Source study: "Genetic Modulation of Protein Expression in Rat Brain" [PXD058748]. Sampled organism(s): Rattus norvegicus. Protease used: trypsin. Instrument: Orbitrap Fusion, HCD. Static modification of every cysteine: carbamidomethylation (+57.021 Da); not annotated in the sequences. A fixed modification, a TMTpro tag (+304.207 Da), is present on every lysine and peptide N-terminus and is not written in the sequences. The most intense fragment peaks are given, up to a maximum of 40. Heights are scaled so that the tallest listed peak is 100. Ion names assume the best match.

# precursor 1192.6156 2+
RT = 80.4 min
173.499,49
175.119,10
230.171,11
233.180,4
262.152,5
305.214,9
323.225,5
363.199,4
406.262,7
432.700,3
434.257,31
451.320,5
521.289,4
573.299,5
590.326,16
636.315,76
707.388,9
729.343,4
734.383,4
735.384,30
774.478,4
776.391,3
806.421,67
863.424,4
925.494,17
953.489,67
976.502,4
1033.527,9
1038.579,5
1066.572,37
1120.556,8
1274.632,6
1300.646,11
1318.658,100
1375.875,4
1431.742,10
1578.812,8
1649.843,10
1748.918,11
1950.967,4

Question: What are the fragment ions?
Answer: y13 at 1318.658 | b3 at 636.315 | b6 at 953.489 | b5 at 806.421 | b7 at 1066.572 | b1 at 434.257 | b4 at 735.384 | a6 at 925.494 | y5 at 590.326 | y17 at 1748.918 | y13-H2O at 1300.646 | y1 at 175.119 | y16 at 1649.843 | y14 at 1431.742 | y10 at 1033.527 | a4 at 707.388 | tag ion at 305.214 | y11 at 1120.556 | y15 at 1578.812 | a1 at 406.262 | a7 at 1038.579 | y2 at 262.152 | y5-NH3 at 573.299 | y3 at 363.199 | y19 at 1950.967 | y9 at 976.502 | y8 at 863.424 | b2 at 521.289 | y7 at 776.391

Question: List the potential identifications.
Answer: ESDVAFIPTSGLSGENLTSR (99%)

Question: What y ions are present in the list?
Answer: y1, y2, y3, y5, y7, y8, y9, y10, y11, y13, y14, y15, y16, y17 and y19.

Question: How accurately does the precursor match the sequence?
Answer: A theoretical m/z of 1192.6169 puts the error at -1.1 ppm.